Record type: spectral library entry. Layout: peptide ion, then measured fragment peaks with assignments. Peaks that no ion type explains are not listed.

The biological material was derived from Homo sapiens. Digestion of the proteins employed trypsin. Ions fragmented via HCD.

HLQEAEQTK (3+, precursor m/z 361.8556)
[101.072,189] Q immonium
[102.056,512] E immonium
[110.072,825] H immonium
[129.103,999] y1-H2O
[130.087,437] y1-NH3
[147.113,497] y1
[223.156,182] a2
[230.151,154] y2-H2O
[248.161,354] y2
[251.151,682] b2
[254.630,64] b4^2
[358.209,166] y3-H2O
[359.193,231] y3-NH3
[376.219,74] y3
[379.211,316] b3
[491.227,90] b4-NH3
[505.264,389] y4
[508.254,445] b4
[576.303,176] y5
[687.328,65] y6-H2O
Probability correct: 0.99

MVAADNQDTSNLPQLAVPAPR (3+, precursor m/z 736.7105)
[101.072,61] Q immonium
[104.054,60] M immonium
[169.098,61] internal PA
[175.120,77] y1
[197.129,66] internal VP
[198.125,71] internal PQ-CO
[203.122,303] a2
[214.156,95] internal QL-CO
[216.098,29] internal QD-CO
[220.636,34] y4^2
[226.119,655] internal PQ
[231.117,216] b2
[242.150,87] internal QL
[244.094,30] internal QD
[255.146,94] y2-NH3
[272.173,110] y2
[302.154,118] b3
[339.204,217] internal LPQ
[410.242,124] internal PQLA
[423.237,56] y4-NH3
[440.263,999] y4
[466.270,71] y9-NH3^2
[474.787,486] y9^2
[509.310,34] internal PQLAV
[539.332,336] y5
[610.370,590] y6
[723.455,443] y7
[834.486,33] y8-NH3
[845.345,57] b8
[851.520,145] y8
[948.566,967] y9
[1129.457,30] b11-H2O
[1147.470,82] b11
[1260.552,140] b12
Probability correct: 0.99

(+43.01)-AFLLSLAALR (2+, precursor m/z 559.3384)
[120.080,749] F immonium
[173.130,22] internal LS-CO
[175.119,207] y1
[183.113,19] internal LS-H2O
[199.180,155] internal LL-CO
[201.123,332] internal LS
[227.175,35] internal LL
[233.163,45] internal FL-CO
[234.123,27] a2
[256.163,28] internal LAA
[261.158,24] internal FL
[262.117,912] b2
[271.176,35] y2-NH3
[272.160,25] internal SLA
[288.201,87] y2
[347.206,41] a3
[359.239,141] y3
[375.201,412] b3
[430.276,268] y4
[488.286,49] b4
[543.357,208] y5
[557.307,95] b5-H2O
[630.390,999] y6
[743.475,715] y7
[856.554,239] y8
[1003.620,38] y9
Probability correct: 0.99